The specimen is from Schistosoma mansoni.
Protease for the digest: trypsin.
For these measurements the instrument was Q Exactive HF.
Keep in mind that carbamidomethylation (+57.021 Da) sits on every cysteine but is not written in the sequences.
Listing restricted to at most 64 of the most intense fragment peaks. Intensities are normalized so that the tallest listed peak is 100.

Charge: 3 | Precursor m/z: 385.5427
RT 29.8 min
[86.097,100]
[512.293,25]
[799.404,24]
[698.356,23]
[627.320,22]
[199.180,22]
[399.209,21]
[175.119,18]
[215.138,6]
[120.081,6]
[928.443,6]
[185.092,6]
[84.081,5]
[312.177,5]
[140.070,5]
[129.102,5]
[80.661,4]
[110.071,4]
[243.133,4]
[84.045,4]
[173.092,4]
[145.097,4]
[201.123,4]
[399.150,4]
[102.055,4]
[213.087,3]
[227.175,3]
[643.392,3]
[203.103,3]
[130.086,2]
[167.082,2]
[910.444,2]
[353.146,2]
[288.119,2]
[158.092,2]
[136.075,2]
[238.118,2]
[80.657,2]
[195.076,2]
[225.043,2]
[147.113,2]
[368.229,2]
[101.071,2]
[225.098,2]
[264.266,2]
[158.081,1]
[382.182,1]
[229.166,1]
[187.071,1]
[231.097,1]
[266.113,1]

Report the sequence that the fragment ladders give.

In neutral form, the 3+ precursor at m/z 385.5427 has a mass of 1153.606 Da.

y-ion ladder, read starting at the C-terminus, from H2O plus a proton (19.018):
y1 175.119: +156.101 = R
y2 312.177: +137.058 = H
y3 399.209: +87.032 = S
y4 512.293: +113.084 = L/I
y5 627.320: +115.027 = D
y6 698.356: +71.036 = A
y7 799.404: +101.048 = T
y8 928.443: +129.039 = E
End of the y ladder to MH+: 226.17 = tentatively L/I + L/I

So far the sequence reads (226.17 Da)ETADLSHR, with masses in place of the unread parts. Mass does not tell L from I, so L stands for either.

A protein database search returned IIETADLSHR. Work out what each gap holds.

Gap 226.17 -> II (226.168)
Its calculated mass is 1153.609 Da, and the precursor gives 1153.606.

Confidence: firm, 99%
What each peak is:
175.119 y1
312.177 y2
399.209 y3
512.293 y4
627.320 y5
698.356 y6
799.404 y7
928.443 y8
227.175 b2
158.092 y1-NH3
382.182 y3-NH3
910.444 y8-H2O
199.180 a2
145.097 int TA-CO
173.092 int TA
187.071 int AD
201.123 int LS
203.103 int ET-CO
213.087 int ET-H2O
215.138 int IE-CO
225.098 int SH
231.097 int ET
243.133 int IE
288.119 int TAD
84.045 immonium E-H2O
86.097 immonium L/I
102.055 immonium E
110.071 immonium H